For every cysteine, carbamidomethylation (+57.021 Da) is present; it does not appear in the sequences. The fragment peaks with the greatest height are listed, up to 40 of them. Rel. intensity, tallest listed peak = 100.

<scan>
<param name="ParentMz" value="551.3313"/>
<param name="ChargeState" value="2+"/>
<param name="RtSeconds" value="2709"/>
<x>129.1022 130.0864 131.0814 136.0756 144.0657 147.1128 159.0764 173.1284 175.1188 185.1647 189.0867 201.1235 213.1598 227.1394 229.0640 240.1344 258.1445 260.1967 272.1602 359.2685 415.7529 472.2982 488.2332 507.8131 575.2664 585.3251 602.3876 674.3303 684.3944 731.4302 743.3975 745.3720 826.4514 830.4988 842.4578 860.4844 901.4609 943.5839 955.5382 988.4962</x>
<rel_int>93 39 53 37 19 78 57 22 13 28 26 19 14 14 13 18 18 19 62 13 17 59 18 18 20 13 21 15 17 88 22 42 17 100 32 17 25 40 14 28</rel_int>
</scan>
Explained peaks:
* 147.1128 = y1
* 260.1967 = y2
* 359.2685 = y3
* 602.3876 = y5
* 731.4302 = y6
* 830.4988 = y7
* 415.7529 = y7++
* 943.5839 = y8
* 472.2982 = y8++
* 507.8131 = y9++
* 159.0764 = b2
* 272.1602 = b3
* 743.3975 = b7
* 842.4578 = b8
* 955.5382 = b9
* 129.1022 = y1-H2O
* 130.0864 = y1-NH3
* 131.0814 = a2
* 185.1647 = int(LV-CO)
* 213.1598 = int(LV)
Proposed peptide: SALVEKDVLK (0.99)
PTMs: none
Explained intensity: 68%
Bonds covered: 8 of 9
Protein match: DNA polymerase III subunit delta (holA, A0A139KRC1)
Protein positions: 221-230
Species: Bacteroides intestinalis
Neutral mass: 1100.648 Da
Probable co-eluting peptide: ISGVAVSPDEK (2+, m/z 551.29): b2 201.1235, b3 258.1445, y4 488.2332, y5 575.2664, y7 745.3720, y9 901.4609, y10 988.4962

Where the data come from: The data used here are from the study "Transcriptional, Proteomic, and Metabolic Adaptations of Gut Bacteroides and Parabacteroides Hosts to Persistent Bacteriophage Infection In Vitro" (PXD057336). The sample was digested using trypsin. Precursors were fragmented using HCD; instrument: Orbitrap Exploris 480.